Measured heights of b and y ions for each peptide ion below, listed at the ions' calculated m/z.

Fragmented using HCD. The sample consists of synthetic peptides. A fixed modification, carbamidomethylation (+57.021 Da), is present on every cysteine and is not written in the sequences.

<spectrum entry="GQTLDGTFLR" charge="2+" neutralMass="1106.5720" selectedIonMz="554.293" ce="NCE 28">
<peakList>
<p mz="708.367" I="100" assignment="y6"/>
<p mz="922.499" I="87" assignment="y8"/>
<p mz="821.452" I="54" assignment="y7"/>
<p mz="186.087" I="50" assignment="b2"/>
<p mz="593.341" I="46" assignment="y5"/>
<p mz="287.135" I="27" assignment="b3"/>
<p mz="435.271" I="7" assignment="y3"/>
<p mz="175.119" I="6" assignment="y1"/>
<p mz="461.753" I="6" assignment="y8 2+"/>
<p mz="288.203" I="4" assignment="y2"/>
<p mz="400.219" I="4" assignment="b4"/>
<p mz="411.229" I="2" assignment="y7 2+"/>
<p mz="515.246" I="2" assignment="b5"/>
</peakList>
</spectrum>

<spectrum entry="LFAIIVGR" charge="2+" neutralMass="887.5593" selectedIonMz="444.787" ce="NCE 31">
<peakList>
<p mz="628.414" I="100" assignment="y6"/>
<p mz="444.293" I="65" assignment="y4"/>
<p mz="261.160" I="39" assignment="b2"/>
<p mz="557.377" I="31" assignment="y5"/>
<p mz="775.482" I="21" assignment="y7"/>
<p mz="332.197" I="19" assignment="b3"/>
<p mz="175.119" I="15" assignment="y1"/>
<p mz="331.209" I="13" assignment="y3"/>
<p mz="232.140" I="4" assignment="y2"/>
</peakList>
</spectrum>

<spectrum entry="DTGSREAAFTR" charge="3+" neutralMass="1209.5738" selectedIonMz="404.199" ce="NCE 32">
<peakList>
<p mz="497.757" I="100" assignment="y9 2+"/>
<p mz="175.119" I="14" assignment="y1"/>
<p mz="423.235" I="14" assignment="y3"/>
<p mz="494.272" I="11" assignment="y4"/>
<p mz="469.246" I="10" assignment="y8 2+"/>
<p mz="548.281" I="9" assignment="y10 2+"/>
<p mz="276.167" I="7" assignment="y2"/>
<p mz="694.352" I="7" assignment="y6"/>
<p mz="217.082" I="6" assignment="b2"/>
<p mz="565.309" I="6" assignment="y5"/>
<p mz="425.730" I="2" assignment="y7 2+"/>
<p mz="212.121" I="1" assignment="y3 2+"/>
<p mz="717.316" I="1" assignment="b7"/>
</peakList>
</spectrum>

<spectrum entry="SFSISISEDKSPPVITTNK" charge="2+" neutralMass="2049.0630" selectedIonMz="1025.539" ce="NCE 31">
<peakList>
<p mz="869.509" I="100" assignment="y8"/>
<p mz="463.251" I="67" assignment="y4"/>
<p mz="322.140" I="46" assignment="b3"/>
<p mz="956.541" I="43" assignment="y9"/>
<p mz="1181.568" I="37" assignment="b11"/>
<p mz="1415.738" I="34" assignment="y13"/>
<p mz="261.156" I="31" assignment="y2"/>
<p mz="362.203" I="31" assignment="y3"/>
<p mz="235.108" I="28" assignment="b2"/>
<p mz="576.335" I="28" assignment="y5"/>
<p mz="1084.636" I="20" assignment="y10"/>
<p mz="1199.663" I="16" assignment="y11"/>
<p mz="522.256" I="15" assignment="b5"/>
<p mz="908.489" I="14" assignment="y17 2+"/>
<p mz="772.456" I="13" assignment="y7"/>
<p mz="808.430" I="13" assignment="y15 2+"/>
<p mz="435.224" I="9" assignment="b4"/>
<p mz="1328.706" I="9" assignment="y12"/>
<p mz="147.113" I="8" assignment="y1"/>
<p mz="1615.854" I="8" assignment="y15"/>
<p mz="1094.536" I="7" assignment="b10"/>
<p mz="1474.742" I="7" assignment="b14"/>
<p mz="764.914" I="6" assignment="y14 2+"/>
<p mz="864.973" I="6" assignment="y16 2+"/>
<p mz="966.441" I="6" assignment="b9"/>
<p mz="1587.826" I="4" assignment="b15"/>
<p mz="635.340" I="3" assignment="b6"/>
<p mz="708.372" I="3" assignment="y13 2+"/>
<p mz="737.875" I="3" assignment="b14 2+"/>
<p mz="1528.822" I="3" assignment="y14"/>
<p mz="722.372" I="2" assignment="b7"/>
<p mz="1278.621" I="2" assignment="b12"/>
</peakList>
</spectrum>

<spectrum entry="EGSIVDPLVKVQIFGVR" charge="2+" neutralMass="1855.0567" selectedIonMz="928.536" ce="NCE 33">
<peakList>
<p mz="1255.788" I="100" assignment="y11"/>
<p mz="628.398" I="67" assignment="y11 2+"/>
<p mz="946.583" I="54" assignment="y8"/>
<p mz="1370.815" I="45" assignment="y12"/>
<p mz="818.488" I="30" assignment="y7"/>
<p mz="274.103" I="29" assignment="b3"/>
<p mz="1045.652" I="26" assignment="y9"/>
<p mz="175.119" I="18" assignment="y1"/>
<p mz="719.420" I="18" assignment="y6"/>
<p mz="1469.884" I="17" assignment="y13"/>
<p mz="387.187" I="14" assignment="b4"/>
<p mz="685.911" I="11" assignment="y12 2+"/>
<p mz="274.187" I="8" assignment="y2"/>
<p mz="478.277" I="8" assignment="y4"/>
<p mz="601.283" I="8" assignment="b6"/>
<p mz="735.446" I="8" assignment="y13 2+"/>
<p mz="1158.736" I="8" assignment="y10"/>
<p mz="486.256" I="7" assignment="b5"/>
<p mz="591.361" I="7" assignment="y5"/>
<p mz="331.209" I="6" assignment="y3"/>
<p mz="791.988" I="6" assignment="y14 2+"/>
<p mz="523.329" I="5" assignment="y9 2+"/>
<p mz="187.071" I="4" assignment="b2"/>
<p mz="910.488" I="3" assignment="b9"/>
<p mz="579.872" I="2" assignment="y10 2+"/>
<p mz="811.420" I="2" assignment="b8"/>
<p mz="835.504" I="2" assignment="y15 2+"/>
</peakList>
</spectrum>

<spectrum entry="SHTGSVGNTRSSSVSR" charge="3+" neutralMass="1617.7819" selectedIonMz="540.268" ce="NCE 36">
<peakList>
<p mz="697.853" I="100" assignment="y14 2+"/>
<p mz="647.329" I="58" assignment="y13 2+"/>
<p mz="225.098" I="57" assignment="b2"/>
<p mz="175.119" I="7" assignment="y1"/>
<p mz="326.146" I="6" assignment="b3"/>
<p mz="618.818" I="6" assignment="y12 2+"/>
<p mz="622.315" I="6" assignment="y6"/>
<p mz="525.768" I="4" assignment="y10 2+"/>
<p mz="575.302" I="3" assignment="y11 2+"/>
<p mz="499.244" I="2" assignment="b10 2+"/>
<p mz="535.283" I="2" assignment="y5"/>
<p mz="262.151" I="1" assignment="y2"/>
<p mz="440.236" I="1" assignment="y8 2+"/>
<p mz="448.251" I="1" assignment="y4"/>
</peakList>
</spectrum>

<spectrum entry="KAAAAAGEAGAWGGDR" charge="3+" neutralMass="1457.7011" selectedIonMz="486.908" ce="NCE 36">
<peakList>
<p mz="404.189" I="100" assignment="y4"/>
<p mz="590.268" I="67" assignment="y5"/>
<p mz="670.352" I="46" assignment="b8"/>
<p mz="718.327" I="43" assignment="y7"/>
<p mz="175.119" I="34" assignment="y1"/>
<p mz="541.309" I="22" assignment="b7"/>
<p mz="798.410" I="16" assignment="b10"/>
<p mz="413.251" I="15" assignment="b5"/>
<p mz="484.288" I="15" assignment="b6"/>
<p mz="661.305" I="14" assignment="y6"/>
<p mz="789.364" I="14" assignment="y8"/>
<p mz="347.167" I="11" assignment="y3"/>
<p mz="869.448" I="8" assignment="b11"/>
<p mz="342.214" I="6" assignment="b4"/>
<p mz="295.638" I="5" assignment="y5 2+"/>
<p mz="741.389" I="4" assignment="b9"/>
<p mz="271.176" I="2" assignment="b3"/>
<p mz="290.146" I="2" assignment="y2"/>
<p mz="335.680" I="2" assignment="b8 2+"/>
<p mz="371.198" I="2" assignment="b9 2+"/>
<p mz="528.267" I="2" assignment="b12 2+"/>
<p mz="242.648" I="1" assignment="b6 2+"/>
</peakList>
</spectrum>